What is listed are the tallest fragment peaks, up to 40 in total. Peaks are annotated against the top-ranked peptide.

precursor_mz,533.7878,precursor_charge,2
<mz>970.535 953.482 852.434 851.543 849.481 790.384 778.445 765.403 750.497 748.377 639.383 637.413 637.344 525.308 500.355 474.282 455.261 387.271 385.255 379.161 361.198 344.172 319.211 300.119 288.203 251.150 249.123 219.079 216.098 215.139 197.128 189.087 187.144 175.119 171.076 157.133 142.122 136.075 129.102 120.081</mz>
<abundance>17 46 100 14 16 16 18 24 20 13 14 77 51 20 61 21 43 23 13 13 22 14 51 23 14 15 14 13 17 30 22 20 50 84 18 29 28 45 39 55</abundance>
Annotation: 136.075 -> Y immonium; 171.076 -> int. TS-H2O; 175.119 -> y1; 187.144 -> a2; 189.087 -> int. TS; 197.128 -> b2-H2O; 215.139 -> b2; 216.098 -> int. SQ; 344.172 -> y2-NH3; 361.198 -> y2; 379.161 -> int. SQY; 474.282 -> y3; 637.344 -> y4; 748.377 -> y5-NH3; 765.403 -> y5; 852.434 -> y6; 953.482 -> y7
Possible identities:
1. LTSQYIWR (confidence 99%)
Mods: none | Chemical formula: C50H75N13O13 | Monoisotopic mass: 1065.5607 Da | Precursor mass error: +0.3 ppm | Intensity explained: 48% | Bonds covered: 7 of 7 | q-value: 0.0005 | From protein: BLOC-2 complex member HPS3 (HPS3, Q969F9) | Residues: 802-809 | Observed mass: 1065.561 Da | Order not shown by the fragments: none

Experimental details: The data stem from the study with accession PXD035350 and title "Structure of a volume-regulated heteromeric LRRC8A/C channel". Species in the dataset: Homo sapiens and Mus musculus. Protein cleavage by trypsin. Instrument for these spectra: Orbitrap Exploris 480.